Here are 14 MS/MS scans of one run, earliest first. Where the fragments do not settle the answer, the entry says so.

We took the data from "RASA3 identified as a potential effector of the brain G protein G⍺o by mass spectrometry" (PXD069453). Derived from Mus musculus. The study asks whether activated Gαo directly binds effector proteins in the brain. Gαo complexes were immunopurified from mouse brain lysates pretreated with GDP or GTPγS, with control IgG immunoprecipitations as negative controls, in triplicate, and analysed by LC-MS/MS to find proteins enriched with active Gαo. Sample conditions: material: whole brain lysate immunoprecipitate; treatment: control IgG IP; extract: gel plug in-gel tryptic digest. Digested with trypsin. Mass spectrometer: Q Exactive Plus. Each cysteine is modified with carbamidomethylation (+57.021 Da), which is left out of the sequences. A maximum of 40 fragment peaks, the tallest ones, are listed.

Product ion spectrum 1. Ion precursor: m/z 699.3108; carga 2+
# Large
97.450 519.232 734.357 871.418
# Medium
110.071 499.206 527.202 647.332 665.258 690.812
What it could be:
1. NMSGHHSKPCSR (0.90)
Elemental formula: C54H88N22O18S2
Calculated mass: 1396.6088 Da
Backbone bonds with an ion: 4 of 11
Organism: Mus musculus
Fragment ions:
m/z 110.071: Imm-H
m/z 499.206: a_5+
m/z 519.232: y_4+
m/z 527.202: b_5+
m/z 647.332: y_5+
m/z 734.357: y_6+
m/z 871.418: y_7+

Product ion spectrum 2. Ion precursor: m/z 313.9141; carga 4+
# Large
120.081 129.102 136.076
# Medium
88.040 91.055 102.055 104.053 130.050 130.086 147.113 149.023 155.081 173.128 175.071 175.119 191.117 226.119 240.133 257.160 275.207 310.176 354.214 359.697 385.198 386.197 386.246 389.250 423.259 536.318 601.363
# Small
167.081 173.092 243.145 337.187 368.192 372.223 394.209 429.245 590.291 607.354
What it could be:
1. KQEMEAFNKK (0.99)
Elemental formula: C54H89N15O17S
Calculated mass: 1251.6282 Da
Backbone bonds with an ion: 6 of 9
Organism: Mus musculus
Fragment ions:
m/z 102.055: Imm-E
m/z 104.053: Imm-M
m/z 120.081: b_2-H2O++
m/z 129.102: y_1-H2O+
m/z 130.086: y_1-NH3+
m/z 147.113: y_1+
m/z 240.133: b_2-NH3+
m/z 257.160: b_2+
m/z 275.207: y_2+
m/z 359.697: y_6-H2O++
m/z 368.192: b_3-H2O+
m/z 372.223: y_3-NH3+
m/z 389.250: y_3+
m/z 536.318: y_4+
m/z 607.354: y_5+

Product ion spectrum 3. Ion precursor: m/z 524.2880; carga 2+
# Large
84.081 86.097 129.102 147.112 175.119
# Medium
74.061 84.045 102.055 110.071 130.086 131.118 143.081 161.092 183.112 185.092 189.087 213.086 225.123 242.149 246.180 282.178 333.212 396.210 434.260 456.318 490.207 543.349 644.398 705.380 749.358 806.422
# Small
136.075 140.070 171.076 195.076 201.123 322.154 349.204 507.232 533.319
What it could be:
1. LQTEVQTTK (0.98)
Elemental formula: C44H78N12O17
Calculated mass: 1046.5608 Da
Backbone bonds with an ion: 4 of 8
Organism: Mus musculus
Fragment ions:
m/z 74.061: Imm-T
m/z 84.045: Imm-E-H2O
m/z 84.081: Imm-K-NH3
m/z 86.097: Imm-L/I
m/z 102.055: Imm-E
m/z 129.102: y_1-H2O+
m/z 130.086: y_1-NH3+
m/z 147.112: y_1+
m/z 225.123: b_2-NH3+
m/z 242.149: b_2+
m/z 349.204: y_3+
m/z 705.380: y_6+
m/z 806.422: y_7+

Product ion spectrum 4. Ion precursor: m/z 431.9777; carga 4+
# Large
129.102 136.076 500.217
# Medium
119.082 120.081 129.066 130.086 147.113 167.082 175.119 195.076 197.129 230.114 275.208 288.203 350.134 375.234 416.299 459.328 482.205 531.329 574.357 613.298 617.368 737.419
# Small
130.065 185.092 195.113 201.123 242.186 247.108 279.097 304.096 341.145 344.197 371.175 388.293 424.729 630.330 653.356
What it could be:
1. EMKELQTQYDALKK (0.90)
Elemental formula: C75H125N19O25S
Calculated mass: 1723.8815 Da
Backbone bonds with an ion: 6 of 13
Organism: Mus musculus
Fragment ions:
m/z 129.102: y_1-H2O+
m/z 130.086: y_1-NH3+
m/z 136.076: Imm-Y
m/z 147.113: y_1+
m/z 275.208: y_2+
m/z 350.134: internal YDA
m/z 371.175: b_3-H2O+
m/z 388.293: y_3+
m/z 424.729: y_7-NH3++
m/z 459.328: y_4+
m/z 500.217: b_4-H2O+
m/z 574.357: y_5+
m/z 613.298: b_5-H2O+
m/z 737.419: y_6+

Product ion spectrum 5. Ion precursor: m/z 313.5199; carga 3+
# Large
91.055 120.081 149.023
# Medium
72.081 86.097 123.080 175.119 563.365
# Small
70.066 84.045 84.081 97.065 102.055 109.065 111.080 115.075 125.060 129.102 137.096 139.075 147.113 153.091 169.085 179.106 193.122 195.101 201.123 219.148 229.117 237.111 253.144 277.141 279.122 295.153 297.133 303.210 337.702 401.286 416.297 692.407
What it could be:
1. FVEFLKR (0.99)
Elemental formula: C46H71N11O10
Calculated mass: 937.5385 Da
Backbone bonds with an ion: 5 of 6
Fragment ions:
m/z 72.081: Imm-V
m/z 84.045: Imm-E-H2O
m/z 84.081: Imm-K-NH3
m/z 86.097: Imm-L/I
m/z 102.055: Imm-E
m/z 120.081: Imm-F
m/z 175.119: y_1+
m/z 219.148: a_2+
m/z 303.210: y_2+
m/z 337.702: y_5-H2O++
m/z 416.297: y_3+
m/z 563.365: y_4+
m/z 692.407: y_5+

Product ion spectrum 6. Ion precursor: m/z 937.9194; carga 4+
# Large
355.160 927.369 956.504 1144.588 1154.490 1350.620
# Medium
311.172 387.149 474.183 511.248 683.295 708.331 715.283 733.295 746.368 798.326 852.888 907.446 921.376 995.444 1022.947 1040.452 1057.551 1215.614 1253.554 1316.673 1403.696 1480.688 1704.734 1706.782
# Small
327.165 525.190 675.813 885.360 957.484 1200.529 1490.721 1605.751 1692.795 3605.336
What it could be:
1. RYVSSDGTEKEEVTM[Oxidation]QGMPQEPVNIEDGDNYSK (0.45)
2. RYVSSDGTEKEEVTMQGM[Oxidation]PQEPVNIEDGDNYSK (0.45)
Same sequence; the site is what is uncertain.
Organism: Mus musculus
Fragment ions for the first candidate:
m/z 311.172: internal PVN
m/z 355.160: internal PQE
m/z 511.248: y_4+
m/z 675.813: y_12++
m/z 683.295: y_6+
m/z 708.331: b_6+
m/z 798.326: y_7+
m/z 852.888: y_15++
m/z 927.369: y_8+
m/z 995.444: b_9+
m/z 1022.947: b_18++
m/z 1040.452: y_9+
m/z 1154.490: y_10+
m/z 1253.554: y_11+
m/z 1350.620: y_12+
m/z 1480.688: b_13+

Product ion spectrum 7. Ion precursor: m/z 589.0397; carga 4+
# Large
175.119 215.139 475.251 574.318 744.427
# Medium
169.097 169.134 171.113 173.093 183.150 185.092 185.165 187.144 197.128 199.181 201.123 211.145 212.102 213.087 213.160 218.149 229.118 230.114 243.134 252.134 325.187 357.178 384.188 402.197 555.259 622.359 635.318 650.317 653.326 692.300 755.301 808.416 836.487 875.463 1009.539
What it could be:
1. QTTAPATMSTAASGTTMGLVEQAK (0.90)
Elemental formula: C96H165N27O37S2
Calculated mass: 2352.1301 Da
Backbone bonds with an ion: 7 of 23
Organism: Mus musculus
Fragment ions:
m/z 169.097: internal AP
m/z 171.113: internal GL
m/z 173.093: internal TA
m/z 185.165: internal LV-CO
m/z 201.123: y_2-NH3+
m/z 212.102: b_2-H2O+
m/z 213.087: b_2-NH3+
m/z 213.160: internal LV
m/z 218.149: y_2+
m/z 229.118: internal VE
m/z 230.114: b_2+
m/z 357.178: internal VEQ
m/z 384.188: b_4-H2O+
m/z 402.197: b_4+
m/z 475.251: y_4+
m/z 574.318: y_5+
m/z 653.326: b_7-H2O+
m/z 744.427: y_7+
m/z 875.463: y_8+

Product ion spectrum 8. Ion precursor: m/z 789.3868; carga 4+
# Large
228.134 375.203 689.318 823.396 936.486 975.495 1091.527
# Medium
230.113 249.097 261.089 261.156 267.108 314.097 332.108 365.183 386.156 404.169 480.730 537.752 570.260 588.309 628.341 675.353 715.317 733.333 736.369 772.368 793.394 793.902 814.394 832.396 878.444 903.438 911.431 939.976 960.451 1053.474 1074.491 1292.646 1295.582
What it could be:
1. EHHLSEVQNMASEEKLEQVLSSMKENK (0.99)
Elemental formula: C131H216N38O48S2
Calculated mass: 3153.5071 Da
Backbone bonds with an ion: 13 of 26
Organism: Mus musculus
Fragment ions:
m/z 228.134: internal VQ
m/z 249.097: b_2-H2O+
m/z 261.156: y_2+
m/z 267.108: b_2+
m/z 386.156: b_3-H2O+
m/z 404.169: b_3+
m/z 480.730: b_8++
m/z 537.752: b_9++
m/z 715.317: b_6-H2O+
m/z 733.333: b_6+
m/z 736.369: y_6+
m/z 814.394: b_7-H2O+
m/z 823.396: y_7+
m/z 832.396: b_7+
m/z 936.486: y_8+
m/z 939.976: y_16++
m/z 960.451: b_8+
m/z 975.495: y_17++
m/z 1074.491: b_9+
m/z 1292.646: y_11+

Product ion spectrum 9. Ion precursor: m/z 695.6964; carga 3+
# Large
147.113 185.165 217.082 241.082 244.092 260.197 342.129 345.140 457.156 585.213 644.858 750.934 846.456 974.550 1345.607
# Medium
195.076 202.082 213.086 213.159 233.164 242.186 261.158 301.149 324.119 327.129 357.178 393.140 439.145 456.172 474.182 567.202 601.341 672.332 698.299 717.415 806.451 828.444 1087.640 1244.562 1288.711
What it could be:
1. [Gln->pyro-Glu]-QETDQLVSNLKEENTLLK (0.99)
Elemental formula: C89H149N23O34
Calculated mass: 2084.0637 Da
Backbone bonds with an ion: 13 of 17
Organism: Mus musculus
Fragment ions:
m/z 147.113: y_1+
m/z 185.165: internal LV-CO
m/z 202.082: internal SN
m/z 213.086: a_2+
m/z 213.159: internal LV
m/z 217.082: internal TD
m/z 241.082: b_2+
m/z 242.186: y_2-H2O+
m/z 244.092: internal DQ
m/z 260.197: y_2+
m/z 301.149: internal VSN
m/z 324.119: b_3-H2O+
m/z 327.129: internal TDQ-H2O
m/z 342.129: b_3+
m/z 345.140: internal TDQ
m/z 357.178: internal DQL
m/z 439.145: b_4-H2O+
m/z 457.156: b_4+
m/z 474.182: internal ETDQ
m/z 567.202: b_5-H2O+
m/z 585.213: b_5+
m/z 601.341: y_10++
m/z 644.858: y_11++
m/z 698.299: b_6+
m/z 717.415: y_6+
m/z 750.934: y_13++
m/z 806.451: y_14-NH3++
m/z 828.444: y_7-H2O+
m/z 846.456: y_7+
m/z 974.550: y_8+
m/z 1087.640: y_9+
m/z 1288.711: y_11+

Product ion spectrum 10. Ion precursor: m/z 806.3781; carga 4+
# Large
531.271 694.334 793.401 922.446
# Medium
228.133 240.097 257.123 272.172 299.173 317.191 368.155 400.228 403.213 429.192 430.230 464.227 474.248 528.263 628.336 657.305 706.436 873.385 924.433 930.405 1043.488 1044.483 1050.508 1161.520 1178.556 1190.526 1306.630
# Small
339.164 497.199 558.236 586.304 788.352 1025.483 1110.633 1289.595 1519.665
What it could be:
1. VAEDLESEGLM[Oxidation]AEEVQAVQQQEVYGAMPR (0.99)
Elemental formula: C135H216N36O51S2
Calculated mass: 3221.4857 Da
Backbone bonds with an ion: 17 of 28
Organism: Mus musculus
Fragment ions:
m/z 228.133: internal VQ
m/z 257.123: internal QQ
m/z 272.172: y_2+
m/z 299.173: internal VQA
m/z 403.213: y_3+
m/z 474.248: y_4+
m/z 528.263: b_5+
m/z 531.271: y_5+
m/z 657.305: b_6+
m/z 694.334: y_6+
m/z 793.401: y_7+
m/z 873.385: b_8+
m/z 922.446: y_8+
m/z 930.405: b_9+
m/z 1025.483: b_10-H2O+
m/z 1043.488: b_10+
m/z 1044.483: b_10+ iso1
m/z 1050.508: y_9+
m/z 1178.556: y_10+
m/z 1190.526: b_11+
m/z 1289.595: y_11-NH3+
m/z 1306.630: y_11+
m/z 1519.665: b_14+

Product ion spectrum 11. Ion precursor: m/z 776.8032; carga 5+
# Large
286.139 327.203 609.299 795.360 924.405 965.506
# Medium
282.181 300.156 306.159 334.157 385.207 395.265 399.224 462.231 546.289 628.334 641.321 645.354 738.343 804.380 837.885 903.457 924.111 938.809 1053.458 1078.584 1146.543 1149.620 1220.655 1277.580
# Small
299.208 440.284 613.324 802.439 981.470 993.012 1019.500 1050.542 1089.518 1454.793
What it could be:
1. VNIIGEVVDQGSTDLKIDHTGFSPHAAIYSTRPDVK (0.90)
Elemental formula: C171H271N47O56
Calculated mass: 3878.9803 Da
Backbone bonds with an ion: 8 of 35
Organism: Mus musculus
Fragment ions:
m/z 286.139: internal GEV
m/z 299.208: a_3+
m/z 300.156: internal IGE
m/z 327.203: b_3+
m/z 385.207: internal GEVV
m/z 399.224: internal IGEV
m/z 440.284: b_4+
m/z 802.439: y_7+
m/z 965.506: y_8+
m/z 1019.500: y_28+++
m/z 1050.542: b_10-NH3+
m/z 1078.584: y_9+
m/z 1149.620: y_10+
m/z 1220.655: y_11+

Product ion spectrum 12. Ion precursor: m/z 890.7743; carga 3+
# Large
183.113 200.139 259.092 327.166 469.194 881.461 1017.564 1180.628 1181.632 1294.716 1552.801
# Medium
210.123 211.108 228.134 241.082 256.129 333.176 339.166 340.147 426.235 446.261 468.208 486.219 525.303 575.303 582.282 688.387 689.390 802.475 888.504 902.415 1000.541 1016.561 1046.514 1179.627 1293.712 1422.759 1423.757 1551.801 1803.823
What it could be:
1. [Acetyl]-AAAAVVAATVPAQSMGADGASSVHWFR (0.60)
Fragment ions:
m/z 228.134: a_3+
m/z 256.129: b_3+
m/z 327.166: b_4+
m/z 426.235: b_5+
m/z 525.303: b_6+
m/z 902.415: y_17++
m/z 1017.564: b_12-H2O+
m/z 1046.514: y_9+
m/z 1803.823: y_17+
Probably co-isolated: QVEELYQSLLELGEK (2+, m/z 889.46): y_3+ 333.176, y_4+ 446.261, b_4+ 486.219, y_5+ 575.303, y_6+ 688.387, y_8+ 888.504, y_9+ 1016.561, y_10+ 1179.627

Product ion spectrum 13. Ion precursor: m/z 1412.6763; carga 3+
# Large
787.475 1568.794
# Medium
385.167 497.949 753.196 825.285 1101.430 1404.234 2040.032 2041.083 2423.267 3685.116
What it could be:
1. SDSYQEDIYPMTPGTEPALTPDEWLGGINRDPVLMSLK (0.60)
Fragment ions:
m/z 787.475: y_7+
m/z 825.285: b_7+
m/z 1101.430: b_9+
m/z 2040.032: y_18+

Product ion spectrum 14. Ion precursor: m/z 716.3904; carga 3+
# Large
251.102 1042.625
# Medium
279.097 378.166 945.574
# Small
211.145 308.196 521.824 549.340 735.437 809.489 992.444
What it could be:
1. DYVLNCNILPPLLQLFSK (0.90)
Elemental formula: C100H159N23O27S
Calculated mass: 2146.1496 Da
Backbone bonds with an ion: 6 of 17
Organism: Mus musculus
Fragment ions:
m/z 211.145: internal LP
m/z 251.102: a_2+
m/z 279.097: b_2+
m/z 308.196: internal LPP
m/z 378.166: b_3+
m/z 549.340: internal PPLLQ
m/z 735.437: y_6+
m/z 945.574: y_8+
m/z 992.444: b_8+
m/z 1042.625: y_9+